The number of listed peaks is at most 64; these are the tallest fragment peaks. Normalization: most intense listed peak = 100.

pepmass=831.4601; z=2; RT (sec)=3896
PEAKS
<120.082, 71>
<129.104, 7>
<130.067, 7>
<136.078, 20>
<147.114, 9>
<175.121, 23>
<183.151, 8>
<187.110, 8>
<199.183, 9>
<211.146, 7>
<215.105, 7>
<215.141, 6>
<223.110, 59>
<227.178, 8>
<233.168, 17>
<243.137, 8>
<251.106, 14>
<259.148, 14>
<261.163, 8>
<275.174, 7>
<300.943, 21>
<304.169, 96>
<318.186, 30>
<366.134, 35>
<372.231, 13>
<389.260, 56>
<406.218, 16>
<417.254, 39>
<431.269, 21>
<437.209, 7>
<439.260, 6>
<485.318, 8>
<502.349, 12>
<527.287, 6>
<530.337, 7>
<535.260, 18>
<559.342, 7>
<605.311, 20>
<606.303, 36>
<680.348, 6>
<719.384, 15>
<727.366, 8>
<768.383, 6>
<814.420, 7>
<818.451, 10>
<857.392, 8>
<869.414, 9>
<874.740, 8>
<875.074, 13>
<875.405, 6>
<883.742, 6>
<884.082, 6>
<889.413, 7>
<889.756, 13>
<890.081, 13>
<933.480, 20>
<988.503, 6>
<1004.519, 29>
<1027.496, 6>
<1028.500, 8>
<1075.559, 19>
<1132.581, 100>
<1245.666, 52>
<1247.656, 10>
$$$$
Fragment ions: y1 (147.114), y2 (275.174), y3 (406.218), y4 (535.260), y5 (606.303), y6 (719.384), y7 (818.451), y8 (933.480), y9 (1004.519), y10 (1075.559), y11 (1132.581), y12 (1245.666), b3 (304.169), b4 (417.254), b5 (530.337), a2 (129.104), a4 (389.260), DV-28 internal (187.110), IL-28 internal (199.183), DV internal (215.105), IL internal (227.178), FI-28 internal (233.168), FI internal (261.163), GFI internal (318.186), GFIL internal (431.269), imm. F (120.082)
Assignment: VGFILGAADVIAEMQK
Reliability: almost certain, 99%
Molecular formula: C75H124N18O22S
Theoretical neutral mass: 1660.8858 Da
Explained intensity: 61%
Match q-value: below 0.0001

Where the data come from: Sample conditions: material: bacterial cells; medium: meat simulation medium; time: exponential growth phase. Digestion enzyme: trypsin. MS2 spectra: HCD, acquired on Q Exactive HF-X.